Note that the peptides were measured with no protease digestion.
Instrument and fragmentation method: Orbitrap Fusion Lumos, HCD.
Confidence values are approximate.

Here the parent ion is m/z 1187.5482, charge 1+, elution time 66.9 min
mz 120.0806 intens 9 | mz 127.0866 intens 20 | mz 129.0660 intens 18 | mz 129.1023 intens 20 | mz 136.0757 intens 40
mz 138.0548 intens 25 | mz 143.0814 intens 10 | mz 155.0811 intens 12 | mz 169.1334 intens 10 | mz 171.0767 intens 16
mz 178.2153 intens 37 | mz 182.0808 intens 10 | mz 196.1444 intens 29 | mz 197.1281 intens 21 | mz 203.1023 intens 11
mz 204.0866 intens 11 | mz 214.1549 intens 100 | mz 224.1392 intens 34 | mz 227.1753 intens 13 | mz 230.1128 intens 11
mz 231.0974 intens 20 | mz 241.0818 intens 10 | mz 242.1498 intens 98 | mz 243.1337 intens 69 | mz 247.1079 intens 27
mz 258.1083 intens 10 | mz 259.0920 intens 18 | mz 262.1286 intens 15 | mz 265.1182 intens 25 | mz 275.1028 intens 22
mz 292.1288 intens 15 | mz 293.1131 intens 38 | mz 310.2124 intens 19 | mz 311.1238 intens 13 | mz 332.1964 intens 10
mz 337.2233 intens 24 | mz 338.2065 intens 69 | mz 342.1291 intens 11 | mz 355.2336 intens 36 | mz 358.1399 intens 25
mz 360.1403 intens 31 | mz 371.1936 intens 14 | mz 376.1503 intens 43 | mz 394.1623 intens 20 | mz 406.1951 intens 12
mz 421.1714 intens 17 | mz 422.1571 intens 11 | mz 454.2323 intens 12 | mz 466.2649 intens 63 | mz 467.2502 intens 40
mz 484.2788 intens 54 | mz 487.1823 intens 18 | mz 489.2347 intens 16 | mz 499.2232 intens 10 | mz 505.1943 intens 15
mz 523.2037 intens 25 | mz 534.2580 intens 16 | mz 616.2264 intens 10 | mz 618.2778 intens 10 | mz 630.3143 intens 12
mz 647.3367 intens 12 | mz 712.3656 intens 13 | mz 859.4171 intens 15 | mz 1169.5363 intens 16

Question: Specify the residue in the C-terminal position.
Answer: Y, that is, tyrosine.

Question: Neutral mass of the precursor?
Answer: Evaluating 1 × (m/z − 1.00728) gives 1186.541 Da.

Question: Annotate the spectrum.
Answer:
ion	m/z
y1	182.0808
y2	311.1238
b2	242.1498
b3	355.2336
b4	484.2788
b5	647.3367
y2-H2O	293.1131
y3-H2O	422.1571
y4-H2O	523.2037
b4-H2O	466.2649
b4-NH3	467.2502
b5-NH3	630.3143
b7-H2O	859.4171
a2	214.1549
prec-H2O	1169.5363
int. TEE-H2O	342.1291
int. TEE	360.1403
int. EYT-H2O	376.1503
int. EYT	394.1623
int. IEY	406.1951
imm Y	136.0757

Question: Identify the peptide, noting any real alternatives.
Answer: QIIEYTEEY (0.99)